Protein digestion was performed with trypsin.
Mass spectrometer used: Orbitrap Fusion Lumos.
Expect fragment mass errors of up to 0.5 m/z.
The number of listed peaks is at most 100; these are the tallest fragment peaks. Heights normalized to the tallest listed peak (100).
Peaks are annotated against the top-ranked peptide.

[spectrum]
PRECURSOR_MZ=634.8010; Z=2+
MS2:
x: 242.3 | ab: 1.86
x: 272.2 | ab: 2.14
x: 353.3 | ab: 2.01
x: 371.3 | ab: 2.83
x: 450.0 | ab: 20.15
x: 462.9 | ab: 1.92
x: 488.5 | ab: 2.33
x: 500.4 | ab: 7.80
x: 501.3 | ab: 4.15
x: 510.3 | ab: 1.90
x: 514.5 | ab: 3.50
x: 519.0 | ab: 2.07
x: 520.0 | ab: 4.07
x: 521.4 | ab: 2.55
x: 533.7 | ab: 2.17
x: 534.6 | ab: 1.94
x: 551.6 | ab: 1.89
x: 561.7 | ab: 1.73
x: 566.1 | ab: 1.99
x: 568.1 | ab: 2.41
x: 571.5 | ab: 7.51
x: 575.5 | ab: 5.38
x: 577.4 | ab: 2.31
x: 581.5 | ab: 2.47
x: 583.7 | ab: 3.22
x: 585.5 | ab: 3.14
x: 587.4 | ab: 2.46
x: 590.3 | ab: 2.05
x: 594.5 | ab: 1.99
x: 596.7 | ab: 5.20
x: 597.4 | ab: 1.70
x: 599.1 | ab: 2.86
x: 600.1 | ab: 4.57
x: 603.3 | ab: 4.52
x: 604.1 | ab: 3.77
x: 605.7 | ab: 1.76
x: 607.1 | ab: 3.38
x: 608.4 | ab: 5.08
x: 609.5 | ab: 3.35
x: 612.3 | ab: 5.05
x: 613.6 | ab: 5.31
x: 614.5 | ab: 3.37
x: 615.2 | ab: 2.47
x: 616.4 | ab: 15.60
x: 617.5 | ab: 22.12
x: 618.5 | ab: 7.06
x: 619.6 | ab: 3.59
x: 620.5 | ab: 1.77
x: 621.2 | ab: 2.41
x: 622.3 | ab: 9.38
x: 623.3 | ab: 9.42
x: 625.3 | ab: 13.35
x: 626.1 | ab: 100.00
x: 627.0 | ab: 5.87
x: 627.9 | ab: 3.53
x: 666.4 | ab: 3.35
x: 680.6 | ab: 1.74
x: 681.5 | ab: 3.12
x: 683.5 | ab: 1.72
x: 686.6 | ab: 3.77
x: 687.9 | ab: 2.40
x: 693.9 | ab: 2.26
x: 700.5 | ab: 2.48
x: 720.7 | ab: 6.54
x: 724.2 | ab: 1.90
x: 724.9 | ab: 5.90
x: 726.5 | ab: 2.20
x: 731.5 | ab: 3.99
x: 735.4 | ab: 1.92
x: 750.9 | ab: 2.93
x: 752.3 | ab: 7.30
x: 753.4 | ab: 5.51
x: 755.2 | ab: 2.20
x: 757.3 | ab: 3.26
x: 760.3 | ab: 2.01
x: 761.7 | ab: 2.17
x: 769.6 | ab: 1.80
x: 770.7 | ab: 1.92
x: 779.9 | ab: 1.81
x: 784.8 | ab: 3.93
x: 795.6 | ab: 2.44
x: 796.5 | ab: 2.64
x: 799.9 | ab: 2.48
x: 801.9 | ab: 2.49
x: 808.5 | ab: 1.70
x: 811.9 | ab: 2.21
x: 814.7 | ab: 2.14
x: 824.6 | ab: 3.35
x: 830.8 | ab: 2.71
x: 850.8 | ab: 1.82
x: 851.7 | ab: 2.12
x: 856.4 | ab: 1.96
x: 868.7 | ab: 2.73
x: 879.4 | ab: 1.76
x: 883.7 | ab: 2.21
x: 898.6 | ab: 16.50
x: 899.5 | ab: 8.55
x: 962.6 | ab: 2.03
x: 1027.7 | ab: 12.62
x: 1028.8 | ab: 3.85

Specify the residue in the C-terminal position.
R (arginine).

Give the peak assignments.
272.2: y2 +PR
500.4: y4 +PM
571.5: y5 +A
686.6: y6 +D
898.6: y8 +PD
450.0: y8^2
1027.7: y9 +E
371.3: b3 +QIE
353.3: b3-18
681.5: b6-17
626.1: precursor-18^2
899.5: y8+i
1028.8: y9+i

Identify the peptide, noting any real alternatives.
QIEPDDAPMPR
P(correct): 90%
Other contenders: n/a

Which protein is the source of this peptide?
phosphoenolpyruvate carboxylase (SELMODRAFT_447920, D8T3J3), residues 913 to 923; number of other genes with the same peptide: 1.